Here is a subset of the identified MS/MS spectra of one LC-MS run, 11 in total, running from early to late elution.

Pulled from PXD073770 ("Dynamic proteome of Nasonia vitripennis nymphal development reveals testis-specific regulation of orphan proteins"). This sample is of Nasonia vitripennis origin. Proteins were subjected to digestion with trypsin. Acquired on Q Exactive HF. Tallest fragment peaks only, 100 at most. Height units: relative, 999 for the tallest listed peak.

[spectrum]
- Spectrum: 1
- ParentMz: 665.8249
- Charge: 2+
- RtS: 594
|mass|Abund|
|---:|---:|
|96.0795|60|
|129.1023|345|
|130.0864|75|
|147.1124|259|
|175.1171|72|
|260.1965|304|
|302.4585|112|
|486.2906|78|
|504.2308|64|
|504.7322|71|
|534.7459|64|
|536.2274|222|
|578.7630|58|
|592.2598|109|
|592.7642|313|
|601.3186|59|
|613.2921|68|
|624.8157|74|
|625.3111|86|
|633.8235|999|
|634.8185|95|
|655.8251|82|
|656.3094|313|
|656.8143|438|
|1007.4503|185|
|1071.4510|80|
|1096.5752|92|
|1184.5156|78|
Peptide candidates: {"SM[Oxidation]SEHRTPEIK": "fairly confident, 90%"}
Molecular formula: C54H91N17O20S
Fragment matches:
mz,ion
633.8235,precursor-CH4SO++
656.8143,precursor-H2O++
129.1023,y1-H2O
592.7642,b10++
260.1965,y2
147.1124,y1
536.2274,b9++
1007.4503,b9-CH4SO
1096.5752,y9
1071.4510,b9
486.2906,y4
130.0864,y1-NH3

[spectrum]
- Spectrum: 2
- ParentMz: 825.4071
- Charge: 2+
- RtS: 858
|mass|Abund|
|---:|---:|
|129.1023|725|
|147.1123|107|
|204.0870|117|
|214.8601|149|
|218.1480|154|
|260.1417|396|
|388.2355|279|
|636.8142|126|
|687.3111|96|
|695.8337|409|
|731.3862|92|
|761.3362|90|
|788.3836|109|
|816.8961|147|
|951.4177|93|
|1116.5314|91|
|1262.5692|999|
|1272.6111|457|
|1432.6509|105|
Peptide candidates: {"KMKPDVATTEESDAK": "fairly confident, 90%"}
Molecular formula: C68H116N18O27S
Fragment matches:
mz,ion
1262.5692,y12
129.1023,y1-H2O
695.8337,y13++
260.1417,b2
388.2355,b3
218.1480,y2
816.8961,precursor-NH3++
147.1123,y1
1432.6509,b13
687.3111,y13-NH3++
951.4177,y9
761.3362,y7-H2O

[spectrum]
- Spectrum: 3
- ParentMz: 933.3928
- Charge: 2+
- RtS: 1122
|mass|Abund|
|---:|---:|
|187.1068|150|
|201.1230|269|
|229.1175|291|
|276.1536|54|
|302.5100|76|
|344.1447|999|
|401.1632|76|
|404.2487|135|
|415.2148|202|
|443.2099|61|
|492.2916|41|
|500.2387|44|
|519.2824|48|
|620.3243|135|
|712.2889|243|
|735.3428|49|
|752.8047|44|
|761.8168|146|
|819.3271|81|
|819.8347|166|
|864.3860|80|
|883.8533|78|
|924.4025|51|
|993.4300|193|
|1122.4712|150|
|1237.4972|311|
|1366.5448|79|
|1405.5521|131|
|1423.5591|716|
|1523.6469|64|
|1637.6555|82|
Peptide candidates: {"VEDVGEDEEEDTDKEK": "confident, 99%"}
Molecular formula: C74H116N18O38
Fragment matches:
mz,ion
344.1447,b3
1423.5591,y12
1237.4972,y10
229.1175,b2
201.1230,a2
712.2889,y12++
415.2148,a4
993.4300,y8
1122.4712,y9
761.8168,y13++
404.2487,y3
620.3243,y5
1405.5521,y12-H2O
1637.6555,y14
819.3271,y14++
864.3860,y7
1366.5448,y11
883.8533,y15++
401.1632,EDVG internal
443.2099,b4
276.1536,y2
735.3428,y6
519.2824,y4
752.8047,y13-H2O++
500.2387,b5

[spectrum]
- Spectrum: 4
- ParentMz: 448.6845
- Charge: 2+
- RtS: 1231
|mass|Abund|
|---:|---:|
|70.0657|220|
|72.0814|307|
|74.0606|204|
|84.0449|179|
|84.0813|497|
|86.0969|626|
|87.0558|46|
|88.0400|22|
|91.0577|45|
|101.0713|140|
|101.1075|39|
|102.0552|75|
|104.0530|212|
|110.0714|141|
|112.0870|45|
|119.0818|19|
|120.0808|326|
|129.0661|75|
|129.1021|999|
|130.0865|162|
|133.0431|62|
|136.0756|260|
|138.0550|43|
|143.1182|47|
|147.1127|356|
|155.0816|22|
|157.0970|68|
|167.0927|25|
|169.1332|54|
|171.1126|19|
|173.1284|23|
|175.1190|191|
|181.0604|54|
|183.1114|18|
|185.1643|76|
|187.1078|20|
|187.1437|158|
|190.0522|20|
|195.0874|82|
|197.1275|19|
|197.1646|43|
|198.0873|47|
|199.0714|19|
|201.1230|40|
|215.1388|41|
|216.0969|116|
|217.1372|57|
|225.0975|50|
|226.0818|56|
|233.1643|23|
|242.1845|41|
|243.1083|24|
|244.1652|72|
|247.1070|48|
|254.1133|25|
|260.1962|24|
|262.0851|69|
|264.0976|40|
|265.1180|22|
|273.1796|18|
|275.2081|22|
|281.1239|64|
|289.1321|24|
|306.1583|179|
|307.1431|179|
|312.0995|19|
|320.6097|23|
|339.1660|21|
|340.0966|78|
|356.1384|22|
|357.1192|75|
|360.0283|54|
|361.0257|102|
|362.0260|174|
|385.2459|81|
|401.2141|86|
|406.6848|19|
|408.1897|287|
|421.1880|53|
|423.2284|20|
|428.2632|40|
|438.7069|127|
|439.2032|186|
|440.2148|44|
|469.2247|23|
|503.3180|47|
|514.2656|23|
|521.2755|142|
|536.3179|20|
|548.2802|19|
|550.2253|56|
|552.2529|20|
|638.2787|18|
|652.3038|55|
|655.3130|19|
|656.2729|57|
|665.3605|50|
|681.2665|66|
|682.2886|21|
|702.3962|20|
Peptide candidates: {"TNMEDMR": "fairly confident, 90%"}
Molecular formula: C33H57N11O14S2
Fragment matches:
mz,ion
104.0530,Imm-M
74.0606,a1
175.1190,y1
306.1583,y2
84.0449,Imm-E-H2O
216.0969,b2
102.0552,Imm-E
681.2665,y5
550.2253,y4
421.1880,y3
198.0873,b2-H2O
87.0558,Imm-N
112.0870,Imm-R-NH3
289.1321,y2-NH3
88.0400,Imm-D
199.0714,b2-NH3

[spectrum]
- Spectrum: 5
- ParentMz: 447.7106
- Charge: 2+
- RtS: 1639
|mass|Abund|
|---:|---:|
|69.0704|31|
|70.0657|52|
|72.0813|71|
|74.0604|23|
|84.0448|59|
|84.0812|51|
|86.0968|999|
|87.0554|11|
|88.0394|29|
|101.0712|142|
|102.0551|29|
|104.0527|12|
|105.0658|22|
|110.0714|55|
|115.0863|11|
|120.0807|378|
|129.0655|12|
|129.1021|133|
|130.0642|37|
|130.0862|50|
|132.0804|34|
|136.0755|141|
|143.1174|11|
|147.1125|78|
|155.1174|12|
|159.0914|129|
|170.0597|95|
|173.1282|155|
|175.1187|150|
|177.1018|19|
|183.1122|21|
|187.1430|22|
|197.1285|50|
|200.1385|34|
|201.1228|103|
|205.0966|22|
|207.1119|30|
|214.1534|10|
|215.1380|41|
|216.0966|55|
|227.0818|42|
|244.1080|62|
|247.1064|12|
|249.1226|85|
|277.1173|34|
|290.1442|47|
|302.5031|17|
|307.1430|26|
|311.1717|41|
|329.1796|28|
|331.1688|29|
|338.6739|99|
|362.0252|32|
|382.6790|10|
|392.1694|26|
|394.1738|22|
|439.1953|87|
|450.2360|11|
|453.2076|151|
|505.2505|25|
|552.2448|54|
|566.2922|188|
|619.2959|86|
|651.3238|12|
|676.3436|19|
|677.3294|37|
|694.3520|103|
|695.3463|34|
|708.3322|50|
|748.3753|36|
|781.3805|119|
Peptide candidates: {"WGVGTSC[Carbamidomethyl]K": "fairly confident, 90%"}
Molecular formula: C38H59N11O12S
Fragment matches:
mz,ion
129.1021,y1-H2O
159.0914,Imm-W
439.1953,precursor-NH3++
147.1125,y1
72.0813,Imm-V
244.1080,b2
552.2448,y5
84.0812,Imm-K-NH3
708.3322,y7
130.0862,y1-NH3
307.1430,y2
74.0604,Imm-T
394.1738,y3
Further peaks fit a co-eluting peptide: ISQLYDR (2+), giving y1 175.1187, b2 201.1228, y2 290.1442, b3 329.1796, y3 453.2076, y4 566.2922, y5 694.3520, y6 781.3805

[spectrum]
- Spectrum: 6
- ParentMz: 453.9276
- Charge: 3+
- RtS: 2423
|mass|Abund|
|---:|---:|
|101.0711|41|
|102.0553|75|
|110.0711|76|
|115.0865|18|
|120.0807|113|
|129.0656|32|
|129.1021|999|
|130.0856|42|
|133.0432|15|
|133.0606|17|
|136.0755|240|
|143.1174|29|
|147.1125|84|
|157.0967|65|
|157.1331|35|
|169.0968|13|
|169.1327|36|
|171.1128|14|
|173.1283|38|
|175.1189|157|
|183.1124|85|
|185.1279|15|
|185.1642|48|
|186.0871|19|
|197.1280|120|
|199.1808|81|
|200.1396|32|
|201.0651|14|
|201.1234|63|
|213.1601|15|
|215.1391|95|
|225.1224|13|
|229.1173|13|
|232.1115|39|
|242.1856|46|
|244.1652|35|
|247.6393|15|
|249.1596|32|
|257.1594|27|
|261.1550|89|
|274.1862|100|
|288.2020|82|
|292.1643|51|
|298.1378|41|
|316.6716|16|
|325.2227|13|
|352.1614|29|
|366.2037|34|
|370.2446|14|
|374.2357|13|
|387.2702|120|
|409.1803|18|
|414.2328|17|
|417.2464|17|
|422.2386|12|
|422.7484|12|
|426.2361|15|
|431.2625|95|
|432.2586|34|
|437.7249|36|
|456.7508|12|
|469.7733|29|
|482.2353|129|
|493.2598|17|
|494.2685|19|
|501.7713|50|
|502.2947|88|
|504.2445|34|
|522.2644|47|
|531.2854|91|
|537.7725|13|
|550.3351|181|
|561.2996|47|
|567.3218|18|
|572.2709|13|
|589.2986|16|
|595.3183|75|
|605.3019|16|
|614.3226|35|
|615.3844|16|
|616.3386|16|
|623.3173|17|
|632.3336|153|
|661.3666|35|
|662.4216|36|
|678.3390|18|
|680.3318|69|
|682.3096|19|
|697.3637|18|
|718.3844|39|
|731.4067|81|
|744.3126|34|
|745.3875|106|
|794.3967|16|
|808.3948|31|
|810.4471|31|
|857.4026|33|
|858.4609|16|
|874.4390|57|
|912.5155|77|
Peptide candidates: {"GVYKPAELAGLKN": "confident, 99%"}
Molecular formula: C62H102N16O18
Fragment matches:
mz,ion
129.1021,a2
136.0755,Imm-Y
745.3875,b7
431.2625,y4
261.1550,y2
502.2947,y5
912.5155,y9
102.0553,Imm-E
157.0967,b2
292.1643,a3
298.1378,PAE internal
133.0606,y1
414.2328,y4-NH3
615.3844,y6
858.4609,b8
616.3386,b6
426.2361,KPAE internal
370.2446,AGLK internal
374.2357,y3
456.7508,b9-NH3++

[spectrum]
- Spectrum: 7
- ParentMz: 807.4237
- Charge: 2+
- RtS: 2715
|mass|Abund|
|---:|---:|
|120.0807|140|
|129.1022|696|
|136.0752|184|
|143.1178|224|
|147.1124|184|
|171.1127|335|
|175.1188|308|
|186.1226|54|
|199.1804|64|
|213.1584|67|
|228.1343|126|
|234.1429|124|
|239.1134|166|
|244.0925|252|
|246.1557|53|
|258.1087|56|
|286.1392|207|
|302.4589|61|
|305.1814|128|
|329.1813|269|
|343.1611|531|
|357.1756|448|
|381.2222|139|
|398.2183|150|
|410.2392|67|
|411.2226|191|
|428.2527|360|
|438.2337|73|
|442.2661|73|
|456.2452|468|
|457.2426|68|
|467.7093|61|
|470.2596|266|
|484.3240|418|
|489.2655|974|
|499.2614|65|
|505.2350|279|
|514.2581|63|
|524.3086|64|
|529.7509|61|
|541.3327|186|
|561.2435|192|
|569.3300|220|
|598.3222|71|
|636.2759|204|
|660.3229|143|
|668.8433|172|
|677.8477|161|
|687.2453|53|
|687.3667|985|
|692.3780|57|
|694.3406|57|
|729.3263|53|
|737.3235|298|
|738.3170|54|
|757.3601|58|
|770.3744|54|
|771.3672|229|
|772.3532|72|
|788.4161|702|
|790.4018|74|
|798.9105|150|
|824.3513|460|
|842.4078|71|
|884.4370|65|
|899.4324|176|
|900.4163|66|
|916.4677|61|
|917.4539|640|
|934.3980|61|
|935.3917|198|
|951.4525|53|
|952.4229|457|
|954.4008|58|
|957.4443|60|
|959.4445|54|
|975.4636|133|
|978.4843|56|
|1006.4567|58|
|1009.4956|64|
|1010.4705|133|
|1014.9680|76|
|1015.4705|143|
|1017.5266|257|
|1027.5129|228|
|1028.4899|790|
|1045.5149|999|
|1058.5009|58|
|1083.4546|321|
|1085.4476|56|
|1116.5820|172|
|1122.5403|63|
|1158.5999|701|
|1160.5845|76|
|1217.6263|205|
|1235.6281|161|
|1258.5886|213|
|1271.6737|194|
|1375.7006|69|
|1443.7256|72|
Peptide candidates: {"VAGDLIQETPTPSASK": "confident, 99%"}
Molecular formula: C69H116N18O26
Fragment matches:
mz,ion
1045.5149,y10
687.3667,y7
489.2655,y5
1028.4899,y10-NH3
788.4161,y8
1158.5999,y11
129.1022,y1-H2O
917.4539,y9
343.1611,b4
456.2452,b5
357.1756,AGDL internal
428.2527,a5
171.1127,b2
470.2596,DLIQ internal
244.0925,AGD internal
1027.5129,y10-H2O
143.1178,a2
569.3300,b6
286.1392,GDL internal
1271.6737,y12
541.3327,a6
147.1124,y1
798.9105,precursor-NH3++
305.1814,y3
228.1343,b3
234.1429,y2
438.2337,b5-H2O
1443.7256,y14
514.2581,y10-H2O++
258.1087,QE internal
Further peaks fit a co-eluting peptide: IFHTVTTTDDPVIR (2+), giving y1 175.1188, b3 398.2183, y4 484.3240, y8 916.4677, y9 1017.5266, y10 1116.5820

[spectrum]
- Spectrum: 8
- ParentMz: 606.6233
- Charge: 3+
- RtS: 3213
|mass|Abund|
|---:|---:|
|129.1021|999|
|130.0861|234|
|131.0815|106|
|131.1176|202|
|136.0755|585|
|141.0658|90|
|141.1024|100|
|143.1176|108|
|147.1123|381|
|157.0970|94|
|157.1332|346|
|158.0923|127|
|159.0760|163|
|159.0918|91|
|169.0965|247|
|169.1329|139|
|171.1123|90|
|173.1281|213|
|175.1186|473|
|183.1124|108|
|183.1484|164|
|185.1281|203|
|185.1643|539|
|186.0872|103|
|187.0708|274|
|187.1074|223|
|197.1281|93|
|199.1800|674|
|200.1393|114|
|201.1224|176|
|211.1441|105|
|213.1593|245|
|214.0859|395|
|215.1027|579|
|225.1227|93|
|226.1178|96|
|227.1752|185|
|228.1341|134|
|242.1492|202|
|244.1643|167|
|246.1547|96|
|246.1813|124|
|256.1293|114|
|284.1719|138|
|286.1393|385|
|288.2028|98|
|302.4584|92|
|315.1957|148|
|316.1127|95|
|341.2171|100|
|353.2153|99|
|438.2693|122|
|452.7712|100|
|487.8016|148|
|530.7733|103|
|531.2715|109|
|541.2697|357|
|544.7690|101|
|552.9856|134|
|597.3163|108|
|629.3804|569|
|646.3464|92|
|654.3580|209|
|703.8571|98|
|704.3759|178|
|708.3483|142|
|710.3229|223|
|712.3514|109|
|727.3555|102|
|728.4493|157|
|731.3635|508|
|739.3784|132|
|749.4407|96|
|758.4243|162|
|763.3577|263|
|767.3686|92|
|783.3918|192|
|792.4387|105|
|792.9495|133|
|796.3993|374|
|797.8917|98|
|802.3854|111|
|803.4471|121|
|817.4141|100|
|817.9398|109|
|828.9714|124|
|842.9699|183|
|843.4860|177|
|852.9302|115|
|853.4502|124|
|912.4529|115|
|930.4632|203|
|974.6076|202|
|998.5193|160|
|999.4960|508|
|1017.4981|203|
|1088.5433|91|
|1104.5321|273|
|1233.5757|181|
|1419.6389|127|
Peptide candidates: {"VDALGEESSFELGAEHK": "confident, 99%"}
Molecular formula: C78H120N20O30
Fragment matches:
mz,ion
129.1021,y1-H2O
215.1027,b2
999.4960,y9-H2O
286.1393,b3
147.1123,y1
541.2697,y5
1104.5321,y10
130.0861,y1-NH3
187.1074,a2
710.3229,y13++
654.3580,y6
1017.4981,y9
930.4632,y8
242.1492,ALG internal
783.3918,y7
1233.5757,y11
284.1719,y2
1419.6389,y13
912.4529,y8-H2O
802.3854,y15++
316.1127,GEE internal

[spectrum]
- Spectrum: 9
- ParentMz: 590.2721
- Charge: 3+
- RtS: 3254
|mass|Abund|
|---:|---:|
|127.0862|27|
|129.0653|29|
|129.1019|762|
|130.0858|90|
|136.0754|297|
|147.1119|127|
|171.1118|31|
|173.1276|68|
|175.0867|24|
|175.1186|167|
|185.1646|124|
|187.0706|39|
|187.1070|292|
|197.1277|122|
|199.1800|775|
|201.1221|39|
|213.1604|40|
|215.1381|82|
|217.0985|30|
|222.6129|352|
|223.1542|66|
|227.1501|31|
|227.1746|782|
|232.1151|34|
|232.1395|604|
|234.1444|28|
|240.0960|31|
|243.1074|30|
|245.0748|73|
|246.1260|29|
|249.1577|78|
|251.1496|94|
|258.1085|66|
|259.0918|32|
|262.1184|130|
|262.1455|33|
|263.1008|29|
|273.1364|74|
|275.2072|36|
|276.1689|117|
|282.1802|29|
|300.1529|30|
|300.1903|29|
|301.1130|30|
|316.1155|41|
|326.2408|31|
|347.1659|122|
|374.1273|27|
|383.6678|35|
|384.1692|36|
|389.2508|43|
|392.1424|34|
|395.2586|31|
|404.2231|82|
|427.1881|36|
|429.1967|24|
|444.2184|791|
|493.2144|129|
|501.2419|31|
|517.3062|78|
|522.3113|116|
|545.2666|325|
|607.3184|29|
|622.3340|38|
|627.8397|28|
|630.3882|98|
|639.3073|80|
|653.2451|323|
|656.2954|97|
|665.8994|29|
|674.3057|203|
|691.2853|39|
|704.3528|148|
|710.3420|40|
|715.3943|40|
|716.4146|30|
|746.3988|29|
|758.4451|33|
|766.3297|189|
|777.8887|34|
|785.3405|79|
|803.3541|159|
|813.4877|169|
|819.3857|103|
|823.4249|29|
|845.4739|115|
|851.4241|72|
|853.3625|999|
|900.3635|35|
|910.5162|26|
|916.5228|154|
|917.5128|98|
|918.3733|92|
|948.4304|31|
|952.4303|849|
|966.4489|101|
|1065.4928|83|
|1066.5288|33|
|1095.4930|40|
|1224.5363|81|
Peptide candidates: {"FKLGEEFDEETPDGR": "confident, 98%"}
Molecular formula: C77H113N19O29
Fragment matches:
mz,ion
444.2184,y4
232.1395,y2
222.6129,y4++
545.2666,y5
674.3057,y6
175.1186,y1
803.3541,y7
704.3528,b6
347.1659,y3
276.1689,b2
966.4489,b8
656.2954,y6-H2O
918.3733,y8
1224.5363,b10
785.3405,y7-H2O
273.1364,y5++
851.4241,b7
389.2508,b3
1095.4930,b9
427.1881,y4-NH3
900.3635,y8-H2O
392.1424,EFD internal
948.4304,b8-H2O
300.1529,LGE internal
429.1967,LGEE internal
Further peaks fit a co-eluting peptide: LLVSLC[Carbamidomethyl]C[Carbamidomethyl]ASR (2+), giving b2 227.1746, b3 326.2408, y4 493.2144, y5 653.2451, y6 766.3297, y7 853.3625, y8 952.4303

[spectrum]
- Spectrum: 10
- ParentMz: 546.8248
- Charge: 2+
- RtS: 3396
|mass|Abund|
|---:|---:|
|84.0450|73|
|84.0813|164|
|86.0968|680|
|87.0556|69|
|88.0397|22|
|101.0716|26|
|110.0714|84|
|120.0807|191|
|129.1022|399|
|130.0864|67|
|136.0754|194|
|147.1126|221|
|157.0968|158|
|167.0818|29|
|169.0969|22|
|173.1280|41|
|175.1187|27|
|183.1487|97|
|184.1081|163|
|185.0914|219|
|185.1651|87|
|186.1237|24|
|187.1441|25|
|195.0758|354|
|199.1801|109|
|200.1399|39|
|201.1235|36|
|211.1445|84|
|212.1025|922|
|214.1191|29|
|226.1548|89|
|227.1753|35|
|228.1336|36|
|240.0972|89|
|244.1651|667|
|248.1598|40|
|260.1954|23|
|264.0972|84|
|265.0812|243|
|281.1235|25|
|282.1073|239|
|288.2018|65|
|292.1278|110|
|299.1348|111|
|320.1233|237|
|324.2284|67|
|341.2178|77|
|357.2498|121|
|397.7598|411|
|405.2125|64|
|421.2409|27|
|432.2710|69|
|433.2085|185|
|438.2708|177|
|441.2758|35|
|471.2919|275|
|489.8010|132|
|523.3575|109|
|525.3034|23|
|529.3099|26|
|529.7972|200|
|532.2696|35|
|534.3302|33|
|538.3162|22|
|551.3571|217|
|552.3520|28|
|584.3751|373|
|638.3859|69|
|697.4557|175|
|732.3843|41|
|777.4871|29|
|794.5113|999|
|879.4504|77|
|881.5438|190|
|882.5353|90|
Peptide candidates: {"NPSPLINLPK": "confident, 99%"}
Molecular formula: C50H85N13O14
Fragment matches:
mz,ion
794.5113,y7
212.1025,b2
86.0968,Imm-L/I
244.1651,y2
397.7598,y7++
129.1022,y1-H2O
584.3751,y5
195.0758,b2-NH3
471.2919,y4
282.1073,b3-NH3
147.1126,y1
185.0914,PS internal
551.3571,PLINL internal
881.5438,y8
438.2708,PLIN internal
697.4557,y6
84.0813,Imm-K-NH3
184.1081,a2
157.0968,PS-CO internal
489.8010,y9++
357.2498,y3
299.1348,b3
199.1801,LI-CO internal
183.1487,PL-CO internal
226.1548,y2-H2O
211.1445,PL internal
341.2178,LIN internal
87.0556,a1
432.2710,y8-H2O++
130.0864,y1-NH3
324.2284,PLI internal
200.1399,IN-CO internal
228.1336,IN internal
227.1753,LI internal
441.2758,y8++
777.4871,y7-NH3
167.0818,PS-H2O internal
281.1235,b3-H2O

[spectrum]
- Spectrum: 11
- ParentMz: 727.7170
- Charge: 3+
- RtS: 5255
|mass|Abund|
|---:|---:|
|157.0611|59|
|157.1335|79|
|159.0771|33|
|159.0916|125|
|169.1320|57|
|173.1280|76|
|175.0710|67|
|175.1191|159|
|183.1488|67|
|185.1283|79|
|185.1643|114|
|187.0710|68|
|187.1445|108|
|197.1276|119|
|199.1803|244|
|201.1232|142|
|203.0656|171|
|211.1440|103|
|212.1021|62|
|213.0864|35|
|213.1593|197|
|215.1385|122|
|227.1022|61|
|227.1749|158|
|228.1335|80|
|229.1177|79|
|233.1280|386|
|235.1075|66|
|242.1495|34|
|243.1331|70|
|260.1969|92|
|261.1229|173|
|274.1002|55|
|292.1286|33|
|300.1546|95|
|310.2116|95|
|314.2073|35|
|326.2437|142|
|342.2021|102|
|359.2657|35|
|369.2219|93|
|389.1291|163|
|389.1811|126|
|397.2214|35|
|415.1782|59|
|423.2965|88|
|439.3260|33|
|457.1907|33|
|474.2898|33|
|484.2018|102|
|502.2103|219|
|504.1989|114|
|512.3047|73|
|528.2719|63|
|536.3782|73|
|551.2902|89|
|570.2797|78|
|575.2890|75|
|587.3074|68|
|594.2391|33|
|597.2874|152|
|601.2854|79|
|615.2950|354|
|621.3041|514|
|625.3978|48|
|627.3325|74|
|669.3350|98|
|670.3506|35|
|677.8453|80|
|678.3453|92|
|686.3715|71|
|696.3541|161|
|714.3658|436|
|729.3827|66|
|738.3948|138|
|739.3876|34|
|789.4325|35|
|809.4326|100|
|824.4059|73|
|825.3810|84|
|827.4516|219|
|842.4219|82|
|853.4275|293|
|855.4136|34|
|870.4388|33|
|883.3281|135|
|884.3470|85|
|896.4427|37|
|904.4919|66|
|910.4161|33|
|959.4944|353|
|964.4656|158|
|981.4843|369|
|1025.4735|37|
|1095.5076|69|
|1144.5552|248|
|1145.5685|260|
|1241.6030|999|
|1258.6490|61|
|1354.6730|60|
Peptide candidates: {"SDADLLVLIPYQDTYDVIK": "confident, 99%"}
Molecular formula: C100H157N21O33
Fragment matches:
mz,ion
1241.6030,y10
621.3041,y10++
714.3658,b7
233.1280,PY-CO internal
981.4843,y8
615.2950,b6
853.4275,y7
1145.5685,y9 13C
1144.5552,y9
199.1803,LL-CO internal
502.2103,b5
827.4516,b8
213.1593,LV internal
261.1229,PY internal
203.0656,b2
389.1291,b4
696.3541,b7-H2O
227.1749,LL internal
964.4656,y8-NH3
597.2874,b6-H2O
326.2437,LLV internal
201.1232,DL-CO internal
738.3948,y6
389.1811,PYQ internal
185.1643,LV-CO internal
211.1440,IP internal
342.2021,DLL internal
484.2018,b5-H2O
809.4326,b8-H2O
669.3350,y11-NH3++
300.1546,ADL internal
260.1969,y2
678.3453,y11++ 13C
423.2965,VLIP internal
677.8453,y11++
229.1177,DL internal
686.3715,a7
187.0710,DA internal
183.1488,IP-CO internal
175.0710,a2
1354.6730,y11
415.1782,DADL internal
274.1002,b3
359.2657,y3
159.0771,DA-CO internal
439.3260,LLVL internal
292.1286,YQ internal
474.2898,y4